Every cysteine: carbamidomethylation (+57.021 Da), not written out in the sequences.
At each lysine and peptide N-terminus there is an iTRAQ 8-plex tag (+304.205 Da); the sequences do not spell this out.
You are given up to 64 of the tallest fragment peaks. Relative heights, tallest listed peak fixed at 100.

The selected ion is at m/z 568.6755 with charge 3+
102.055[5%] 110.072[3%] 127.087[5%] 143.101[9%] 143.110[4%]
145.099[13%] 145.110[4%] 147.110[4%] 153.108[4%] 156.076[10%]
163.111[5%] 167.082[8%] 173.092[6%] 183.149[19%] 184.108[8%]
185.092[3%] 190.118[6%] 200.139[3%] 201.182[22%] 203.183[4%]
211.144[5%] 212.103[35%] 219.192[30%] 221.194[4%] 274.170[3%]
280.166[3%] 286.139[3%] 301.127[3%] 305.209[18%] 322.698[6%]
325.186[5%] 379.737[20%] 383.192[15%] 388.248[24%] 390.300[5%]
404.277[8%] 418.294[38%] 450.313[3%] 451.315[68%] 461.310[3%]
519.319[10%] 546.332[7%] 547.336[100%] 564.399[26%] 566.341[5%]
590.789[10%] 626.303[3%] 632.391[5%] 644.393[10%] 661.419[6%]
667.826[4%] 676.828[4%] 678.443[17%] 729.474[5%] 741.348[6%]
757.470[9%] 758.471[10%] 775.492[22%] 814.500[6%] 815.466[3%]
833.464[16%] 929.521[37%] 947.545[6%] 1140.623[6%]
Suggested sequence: LEPIGDPNLK (prob. 99%)
PTMs: only the fixed ones; Calculated monoisotopic mass: 1703.0079 Da; Matched intensity: 68%; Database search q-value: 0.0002; Residues the ladder does not order: none
Interpreted peaks: b(2)+ at 547.336 | y(1)+ at 451.315 | b(1)+ at 418.294 | b(6)+ at 929.521 | internal-PN at 212.103 | y(2)+ at 564.399 | y(4)++ at 388.248 | y(4)+ at 775.492 | y(4)-NH3++ at 379.737 | internal-PI-CO at 183.149 | tag ion at 305.209 | y(3)+ at 678.443 | internal-PIGD at 383.192 | y(4)-NH3+ at 758.471 | b(3)+ at 644.393 | b(4)+ at 757.470 | internal-PN-CO at 184.108 | b(5)+ at 814.500 | y(3)-NH3+ at 661.419 | b(8)+ at 1140.623 | y(6)+ at 947.545 | a(4)+ at 729.474 | a(1)+ at 390.300 | internal-PNL at 325.186 | immonium E at 102.055 | internal-PI at 211.144 | internal-IGD at 286.139

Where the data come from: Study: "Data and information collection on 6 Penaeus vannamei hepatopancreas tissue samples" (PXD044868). The sample is from Penaeus vannamei. The sample: material: hepatopancreas; treatment: white spot syndrome virus infection; time: 12 h post infection. Proteins were cut into peptides with trypsin. Data acquired on Q Exactive HF.